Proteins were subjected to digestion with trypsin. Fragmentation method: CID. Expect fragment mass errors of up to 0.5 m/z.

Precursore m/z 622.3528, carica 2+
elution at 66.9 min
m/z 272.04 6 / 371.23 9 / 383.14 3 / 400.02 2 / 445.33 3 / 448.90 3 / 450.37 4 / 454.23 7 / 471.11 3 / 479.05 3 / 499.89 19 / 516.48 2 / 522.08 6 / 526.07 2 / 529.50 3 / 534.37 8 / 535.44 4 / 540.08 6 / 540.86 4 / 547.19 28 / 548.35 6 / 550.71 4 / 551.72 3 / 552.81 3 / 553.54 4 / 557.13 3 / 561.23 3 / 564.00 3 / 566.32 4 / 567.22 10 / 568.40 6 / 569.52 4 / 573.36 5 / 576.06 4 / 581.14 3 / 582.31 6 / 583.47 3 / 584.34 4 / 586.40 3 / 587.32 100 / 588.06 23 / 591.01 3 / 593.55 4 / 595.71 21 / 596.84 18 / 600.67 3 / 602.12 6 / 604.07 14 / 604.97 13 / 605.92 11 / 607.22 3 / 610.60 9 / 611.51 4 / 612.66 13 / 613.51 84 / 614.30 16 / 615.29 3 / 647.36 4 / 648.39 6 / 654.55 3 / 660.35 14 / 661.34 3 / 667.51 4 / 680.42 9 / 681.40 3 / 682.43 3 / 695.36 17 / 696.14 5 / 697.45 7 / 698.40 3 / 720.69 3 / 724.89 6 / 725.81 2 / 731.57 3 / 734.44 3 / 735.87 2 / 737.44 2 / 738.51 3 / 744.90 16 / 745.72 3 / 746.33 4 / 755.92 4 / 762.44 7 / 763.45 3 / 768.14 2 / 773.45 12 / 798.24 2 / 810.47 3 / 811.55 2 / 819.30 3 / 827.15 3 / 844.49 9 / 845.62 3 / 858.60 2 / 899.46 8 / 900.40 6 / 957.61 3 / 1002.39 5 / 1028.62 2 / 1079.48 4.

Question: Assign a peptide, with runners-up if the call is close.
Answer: QSALALLGDISR
Match probability: 0.99
Alternatives: none

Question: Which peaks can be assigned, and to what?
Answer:
547.19: y5
660.35: y6 +L
773.45: y7 +L
844.49: y8 +A
957.61: y9 +L
1028.62: y10 +A
584.34: b6
697.45: b7 +L
383.14: b4-NH3
454.23: b5-NH3
566.32: b6-H2O
567.22: b6-NH3
680.42: b7-NH3
737.44: b8-NH3
613.51: precursor-H2O^2
548.35: y5 isotope
661.34: y6 isotope
681.40: b7-NH3 isotope
698.40: b7 isotope
845.62: y8 isotope

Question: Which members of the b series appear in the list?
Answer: b6 and b7.

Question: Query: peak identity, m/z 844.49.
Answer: It is y8 at m/z 844.49: the last 8 residues (ALLGDISR), charge 1+.

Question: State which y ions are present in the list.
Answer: y5, y6, y7, y8, y9 and y10.